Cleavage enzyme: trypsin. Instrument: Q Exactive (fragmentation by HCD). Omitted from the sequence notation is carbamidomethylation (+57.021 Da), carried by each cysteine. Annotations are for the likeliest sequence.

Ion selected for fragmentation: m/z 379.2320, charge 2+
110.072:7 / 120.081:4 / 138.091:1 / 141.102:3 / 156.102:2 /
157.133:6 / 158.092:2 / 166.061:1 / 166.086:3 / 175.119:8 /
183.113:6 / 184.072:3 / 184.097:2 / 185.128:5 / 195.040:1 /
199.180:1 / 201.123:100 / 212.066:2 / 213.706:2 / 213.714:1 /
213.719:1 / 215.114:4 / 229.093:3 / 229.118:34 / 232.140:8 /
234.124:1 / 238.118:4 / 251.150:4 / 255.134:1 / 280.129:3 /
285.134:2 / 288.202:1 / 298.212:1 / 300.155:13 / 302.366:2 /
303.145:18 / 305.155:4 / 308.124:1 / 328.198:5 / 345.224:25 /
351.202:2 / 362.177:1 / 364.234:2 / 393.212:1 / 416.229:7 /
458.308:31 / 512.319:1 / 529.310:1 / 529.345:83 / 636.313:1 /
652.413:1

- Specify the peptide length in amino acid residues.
  Residue count: 7.

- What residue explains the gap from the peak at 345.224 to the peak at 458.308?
  The separation is 113.084, consistent with leucine or isoleucine (L/I) at residue mass 113.084.

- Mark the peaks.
  175.119 y1 | 232.140 y2 | 345.224 y3 | 458.308 y4 | 529.345 y5 | 229.118 b2 | 300.155 b3 | 158.092 y1-NH3 | 215.114 y2-NH3 | 328.198 y3-NH3 | 512.319 y5-NH3 | 201.123 a2 | 157.133 int. LA-CO | 185.128 int. LA | 298.212 int. LAI

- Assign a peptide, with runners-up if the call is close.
  DLAILGR
Confidence: confident

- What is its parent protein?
  serine-type D-Ala-D-Ala carboxypeptidase (JBK99_02155, A0A4T1ZLM0), residues 221 to 227; the same sequence is also encoded elsewhere (other genes: 4).